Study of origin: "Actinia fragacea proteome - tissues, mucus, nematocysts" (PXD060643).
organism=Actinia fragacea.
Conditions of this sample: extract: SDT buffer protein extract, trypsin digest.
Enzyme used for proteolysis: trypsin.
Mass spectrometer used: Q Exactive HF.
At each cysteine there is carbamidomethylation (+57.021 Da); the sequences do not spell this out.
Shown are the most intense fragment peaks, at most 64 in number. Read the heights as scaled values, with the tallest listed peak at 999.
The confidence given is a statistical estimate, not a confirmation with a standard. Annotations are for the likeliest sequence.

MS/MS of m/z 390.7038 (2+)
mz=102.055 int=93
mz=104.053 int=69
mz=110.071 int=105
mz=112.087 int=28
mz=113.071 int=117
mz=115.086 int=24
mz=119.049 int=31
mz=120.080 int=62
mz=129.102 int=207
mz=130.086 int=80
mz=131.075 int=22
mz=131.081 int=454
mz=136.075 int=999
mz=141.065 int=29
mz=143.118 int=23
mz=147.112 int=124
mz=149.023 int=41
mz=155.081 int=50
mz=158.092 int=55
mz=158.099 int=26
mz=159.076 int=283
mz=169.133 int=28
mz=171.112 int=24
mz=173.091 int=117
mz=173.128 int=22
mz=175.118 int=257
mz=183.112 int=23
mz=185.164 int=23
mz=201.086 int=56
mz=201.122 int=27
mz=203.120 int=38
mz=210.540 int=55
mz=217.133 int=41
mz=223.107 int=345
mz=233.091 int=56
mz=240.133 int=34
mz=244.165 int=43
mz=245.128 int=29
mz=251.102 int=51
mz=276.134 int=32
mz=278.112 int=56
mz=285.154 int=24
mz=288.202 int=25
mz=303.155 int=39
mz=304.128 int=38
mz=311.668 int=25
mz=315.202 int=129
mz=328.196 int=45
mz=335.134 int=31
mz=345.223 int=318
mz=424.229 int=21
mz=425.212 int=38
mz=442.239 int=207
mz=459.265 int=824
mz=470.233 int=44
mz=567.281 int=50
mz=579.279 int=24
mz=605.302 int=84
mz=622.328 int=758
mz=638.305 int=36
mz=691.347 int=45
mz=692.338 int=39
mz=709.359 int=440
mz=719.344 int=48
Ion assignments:
y1+ +R: 175.12
y2+ +L: 288.20
y3+ +G: 345.22
y4+ +N: 459.27
y5+ +Y: 622.33
y5++: 311.67
y6+ +S: 709.36
b2+ +AS: 159.08
y1-NH3+: 158.09
y3-NH3+: 328.20
y4-NH3+: 442.24
y5-NH3+: 605.30
y5-NH3++: 303.16
y6-H2O+: 691.35
y6-NH3+: 692.34
b2-H2O+: 141.07
b3-H2O+: 304.13
a2+: 131.08
int. GL-CO: 143.12
int. GL: 171.11
int. SY-CO: 223.11
int. SY-H2O: 233.09
int. SY: 251.10
int. YN: 278.11
int. NGL: 285.15
int. YNG: 335.13
imm. R-NH3: 112.09
imm. Y: 136.08
Candidates, best first:
* ASYNGLR (secure)
Chemical formula: C33H53N11O11; Calculated mass: 779.3926 Da; Bond coverage: 6 of 6; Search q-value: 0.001; Source protein: PDZ and LIM domain protein 5-like isoform X1 (LOC116308055, A0A6P8J2Q6); Protein positions: 43-49; Precursor neutral mass: 779.393 Da; Residues whose order the peaks leave open: none